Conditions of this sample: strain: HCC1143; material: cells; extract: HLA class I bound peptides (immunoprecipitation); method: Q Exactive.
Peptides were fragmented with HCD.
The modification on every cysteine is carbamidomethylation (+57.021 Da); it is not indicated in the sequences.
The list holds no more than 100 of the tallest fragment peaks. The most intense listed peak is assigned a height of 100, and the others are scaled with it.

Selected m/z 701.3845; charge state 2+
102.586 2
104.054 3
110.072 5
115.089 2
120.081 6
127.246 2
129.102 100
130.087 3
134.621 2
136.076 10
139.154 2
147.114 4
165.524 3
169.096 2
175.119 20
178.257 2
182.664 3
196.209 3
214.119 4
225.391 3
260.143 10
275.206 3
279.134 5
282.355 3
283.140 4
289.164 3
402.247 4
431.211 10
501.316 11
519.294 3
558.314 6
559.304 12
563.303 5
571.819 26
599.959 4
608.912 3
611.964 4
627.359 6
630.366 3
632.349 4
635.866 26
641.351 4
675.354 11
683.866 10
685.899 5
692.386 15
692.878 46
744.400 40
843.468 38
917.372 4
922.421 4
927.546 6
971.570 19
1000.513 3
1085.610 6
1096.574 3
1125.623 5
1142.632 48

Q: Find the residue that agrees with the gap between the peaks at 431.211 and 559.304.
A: The gap equals 128.093 and corresponds to lysine (K), which has a residue mass of 128.095.

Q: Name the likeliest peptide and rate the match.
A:
- MKGNKVNEVLNR - almost certain

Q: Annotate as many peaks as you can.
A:
1142.632,y10
692.878,p-NH3++
744.400,y6
843.468,y7
571.819,y10++
635.866,y11++
175.119,y1
971.570,y8
692.386,p-H2O++
559.304,b5
501.316,y4
431.211,b4
260.143,b2
1085.610,y9
627.359,y11-NH3++
563.303,y10-NH3++
1125.623,y10-NH3
402.247,y3
641.351,b6-NH3
214.119,internal VN
630.366,y5
289.164,y2
1096.574,b10-NH3
1000.513,b9
104.054,Imm-M

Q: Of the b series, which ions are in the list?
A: b2, b4, b5 and b9.

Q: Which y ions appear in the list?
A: y1, y2, y3, y4, y5, y6, y7, y8, y9, y10 and y11.

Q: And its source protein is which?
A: GTP-binding protein 4 (GTPBP4, Q9BZE4), residues 348 to 359.